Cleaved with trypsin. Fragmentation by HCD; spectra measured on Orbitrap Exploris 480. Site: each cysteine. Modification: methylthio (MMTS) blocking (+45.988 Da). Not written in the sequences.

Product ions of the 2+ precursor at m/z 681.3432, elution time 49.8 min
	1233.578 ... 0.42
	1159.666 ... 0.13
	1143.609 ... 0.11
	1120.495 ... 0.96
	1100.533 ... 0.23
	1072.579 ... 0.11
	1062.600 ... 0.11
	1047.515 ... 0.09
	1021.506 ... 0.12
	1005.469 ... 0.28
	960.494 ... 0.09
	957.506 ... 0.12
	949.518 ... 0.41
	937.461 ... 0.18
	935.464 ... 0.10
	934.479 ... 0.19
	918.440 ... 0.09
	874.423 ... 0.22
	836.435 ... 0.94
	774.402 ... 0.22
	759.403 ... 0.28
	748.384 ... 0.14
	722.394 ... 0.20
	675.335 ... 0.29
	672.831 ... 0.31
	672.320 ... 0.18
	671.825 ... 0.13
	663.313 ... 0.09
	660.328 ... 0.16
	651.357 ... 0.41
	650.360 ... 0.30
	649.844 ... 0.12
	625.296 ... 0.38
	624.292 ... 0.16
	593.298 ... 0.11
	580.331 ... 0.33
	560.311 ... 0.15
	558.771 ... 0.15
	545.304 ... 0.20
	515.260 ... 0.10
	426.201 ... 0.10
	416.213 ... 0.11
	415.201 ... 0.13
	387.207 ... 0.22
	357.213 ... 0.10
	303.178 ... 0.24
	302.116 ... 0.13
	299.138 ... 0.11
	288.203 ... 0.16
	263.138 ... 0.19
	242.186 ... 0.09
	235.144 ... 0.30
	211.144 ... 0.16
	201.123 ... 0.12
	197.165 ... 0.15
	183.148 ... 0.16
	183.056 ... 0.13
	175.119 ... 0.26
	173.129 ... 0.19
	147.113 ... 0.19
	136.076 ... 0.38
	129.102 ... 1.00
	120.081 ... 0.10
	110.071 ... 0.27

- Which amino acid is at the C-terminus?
  That is arginine (R).

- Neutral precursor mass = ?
  M = (m/z − 1.00728) × 2 = 1360.672 Da.

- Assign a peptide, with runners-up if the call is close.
  KIDMDVDIEQR
How sure: 99%
Close rivals: none close

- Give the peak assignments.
  y1 = 175.119, b2 = 242.186, y2 = 303.178, b3 = 357.213, y4 = 545.304, y5 = 660.328, precursor-NH3^2 = 672.831, y6 = 759.403, y7 = 874.423, y8 = 1005.469, y9 = 1120.495, y10 = 1233.578

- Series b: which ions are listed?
  b2 and b3.

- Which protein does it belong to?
  Desmoglein 2 (Dsg2, A0A8I6AG90), residues 857 to 867; number of other genes with the same peptide: 1.

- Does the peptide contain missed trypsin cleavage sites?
  Yes: after K1 (1 in all).